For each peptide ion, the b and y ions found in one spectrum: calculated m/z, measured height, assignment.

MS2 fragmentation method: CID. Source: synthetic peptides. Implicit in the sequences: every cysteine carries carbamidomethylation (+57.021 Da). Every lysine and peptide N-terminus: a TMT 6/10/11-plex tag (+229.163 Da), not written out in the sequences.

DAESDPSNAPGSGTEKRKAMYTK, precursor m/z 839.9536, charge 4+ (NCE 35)
345.197	2 b1
545.277	3 b3
571.699	6 y8+++
632.309	1 b4
747.336	45 b5
771.427	4 y4
809.465	3 y16+++
857.044	3 y8++
870.826	100 y18+++
906.476	1 b20+++
931.421	1 b7
938.179	2 y20+++
981.193	1 y21+++
1000.600	3 y11++
1004.872	4 y22+++
1044.116	4 y12++
1045.464	3 b8
1072.627	3 y13++
1116.501	3 b9
1121.153	22 y14++
1156.672	1 y15++
1213.553	1 b10
1305.736	1 y18++

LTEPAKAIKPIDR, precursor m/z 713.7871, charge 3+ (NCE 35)
343.254	4 b1
444.302	2 b2
485.816	1 y6++
500.283	8 y4
521.335	2 y7++
549.850	4 b6++
573.345	15 b3
585.368	5 b7++
641.910	5 b8++
699.964	6 y8++
741.434	2 b5
784.008	32 y10++
820.539	11 b9++
848.530	4 y11++
857.541	3 y5
899.054	17 y12++
925.608	2 b11++
970.625	2 y6
983.121	100 b12++
1041.662	2 y7

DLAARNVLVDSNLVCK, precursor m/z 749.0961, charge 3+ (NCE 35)
318.191	1 y3++
345.197	8 b1
376.276	13 y1
378.732	4 b5++
435.753	5 b6++
458.281	5 b2
475.271	1 y6++
485.288	7 b7++
529.318	5 b3
536.306	40 y2
541.830	14 b8++
582.318	2 y8++
591.364	13 b9++
600.355	7 b4
635.375	31 y3
638.860	1 y9++
648.877	100 b10++
688.394	3 y10++
692.393	17 b11++
756.457	1 b5
805.957	43 b13++
823.466	1 y12++
855.491	23 b14++
858.985	3 y13++
862.502	5 y5
870.500	3 b6
894.504	6 y14++
935.506	9 b15++
949.534	48 y6
951.046	24 y15++
969.568	3 b7
1064.561	8 y7
1082.652	3 b8
1163.629	3 y8
1181.720	3 b9
1276.713	1 y9
1296.747	4 b10
1497.822	1 b12

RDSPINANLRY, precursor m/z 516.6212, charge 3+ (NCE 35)
193.639	7 b1++
251.153	41 b2++
294.669	19 b3++
386.271	4 b1
399.737	15 b5++
451.266	7 y3
456.759	100 b6++
480.767	4 y8++
492.277	15 b7++
501.298	11 b2
549.299	22 b8++
565.309	11 y4
605.841	11 b9++
636.346	19 y5
750.389	33 y6
960.526	11 y8
1047.558	11 y9

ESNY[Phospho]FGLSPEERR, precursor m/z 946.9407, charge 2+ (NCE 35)
331.220	57 y2
359.213	62 b1
387.199	2 y6++
443.741	13 y7++
446.245	11 b2
460.263	48 y3
472.251	13 y8++
545.786	3 y9++
560.288	35 b3
589.305	5 y4
667.300	6 y10++
686.358	100 y5
724.322	13 y11++
767.838	29 y12++
773.390	66 y6
803.317	54 b4
859.885	65 b12++
886.474	23 y7
950.386	3 b5
1007.407	17 b6
1090.564	25 y9
1120.491	81 b7
1207.523	23 b8
1304.576	7 b9
1333.594	30 y10
1433.619	59 b10
1447.637	11 y11
1534.669	64 y12
1562.661	57 b11
1718.762	43 b12